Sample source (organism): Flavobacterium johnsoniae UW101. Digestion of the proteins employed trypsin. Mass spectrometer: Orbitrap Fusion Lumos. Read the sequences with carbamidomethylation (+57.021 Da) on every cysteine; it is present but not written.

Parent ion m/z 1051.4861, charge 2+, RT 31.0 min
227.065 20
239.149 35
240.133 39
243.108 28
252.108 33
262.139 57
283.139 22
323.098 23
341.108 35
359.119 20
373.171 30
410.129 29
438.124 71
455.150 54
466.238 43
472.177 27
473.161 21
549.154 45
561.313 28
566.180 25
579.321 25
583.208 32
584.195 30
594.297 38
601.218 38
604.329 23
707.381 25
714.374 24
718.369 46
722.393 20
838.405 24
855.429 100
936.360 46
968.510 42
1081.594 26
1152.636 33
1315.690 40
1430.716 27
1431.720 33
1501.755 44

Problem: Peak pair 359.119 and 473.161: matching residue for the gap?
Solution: The residue matching the gap of 114.042 is asparagine (N), residue mass 114.043.

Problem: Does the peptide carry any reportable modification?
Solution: The answer is no.

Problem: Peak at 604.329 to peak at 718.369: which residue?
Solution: The gap equals 114.040 and corresponds to asparagine (N), which has a residue mass of 114.043.

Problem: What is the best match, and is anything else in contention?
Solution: EDNNQADYAIIHNTLQKD (confident, 99%)

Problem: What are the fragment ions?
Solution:
| m/z | ion |
|---|---|
| 855.429 | y7 |
| 262.139 | y2 |
| 455.150 | b4-H2O |
| 718.369 | y6 |
| 1501.755 | y13 |
| 466.238 | int(IHNT) |
| 968.510 | y8 |
| 1315.690 | y11 |
| 601.218 | b5 |
| 341.108 | b3-H2O |
| 1152.636 | y10 |
| 1431.720 | y12+i |
| 252.108 | int(HN) |
| 583.208 | b5-H2O |
| 373.171 | y3-NH3 |
| 584.195 | b5-NH3 |
| 243.108 | int(NQ) |
| 472.177 | int(DNNQ) |
| 1430.716 | y12 |
| 1081.594 | y9 |
| 838.405 | y7-NH3 |
| 604.329 | y5 |
| 473.161 | b4 |
| 227.065 | b2-H2O |
| 359.119 | b3 |

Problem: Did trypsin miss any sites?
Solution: 1 left uncut: after K17.

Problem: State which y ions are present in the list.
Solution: y2, y5, y6, y7, y8, y9, y10, y11, y12 and y13.

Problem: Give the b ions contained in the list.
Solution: b3, b4 and b5.